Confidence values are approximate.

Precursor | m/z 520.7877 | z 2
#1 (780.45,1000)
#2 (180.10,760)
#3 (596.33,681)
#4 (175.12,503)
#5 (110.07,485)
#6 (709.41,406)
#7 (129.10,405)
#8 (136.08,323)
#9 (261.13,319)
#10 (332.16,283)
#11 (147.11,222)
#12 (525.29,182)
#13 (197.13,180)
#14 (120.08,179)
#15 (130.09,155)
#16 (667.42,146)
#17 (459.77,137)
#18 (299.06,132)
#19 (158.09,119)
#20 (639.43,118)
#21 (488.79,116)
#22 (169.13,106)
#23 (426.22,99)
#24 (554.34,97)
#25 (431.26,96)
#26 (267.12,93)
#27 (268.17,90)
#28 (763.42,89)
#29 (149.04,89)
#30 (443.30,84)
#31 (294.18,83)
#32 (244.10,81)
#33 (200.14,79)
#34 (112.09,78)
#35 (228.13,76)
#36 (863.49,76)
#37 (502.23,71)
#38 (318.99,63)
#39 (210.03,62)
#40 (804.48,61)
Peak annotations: y7 at 780.45, y5 at 596.33, y1 at 175.12, imm. H at 110.07, y6 at 709.41, b2 at 261.13, b3 at 332.16, y4 at 525.29, b2-CH4SO at 197.13, y1-NH3 at 158.09, precursor-CH4SO^2 at 488.79, y3 at 426.22, b3-CH4SO at 268.17, y7-NH3 at 763.42, imm. R-NH3 at 112.09, y8-CH4SO at 863.49
ID: LM(ox)AIAVNHR
Estimated confidence: secure, 99%
Modifications: oxidation on M2 | Formula: C44H77N15O12S | Error: +1.1 ppm | Explained intensity: 56% | Backbone bonds with an ion: 6 of 8 | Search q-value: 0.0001 | Protein: Iron-only hydrogenase system regulator (GQ588_04800, A0A857DFF2) | Residues: 6-14 | Taxon: Dehalobacter restrictus | Neutral mass: 1039.561 Da | Order not shown by the fragments: L1-M2, N7-H8

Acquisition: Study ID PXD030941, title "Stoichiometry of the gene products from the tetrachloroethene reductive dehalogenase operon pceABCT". The sample analysed here came from Dehalobacter restrictus. Digested with trypsin. Instrument used: Orbitrap Exploris 480. Fragmentation used: HCD.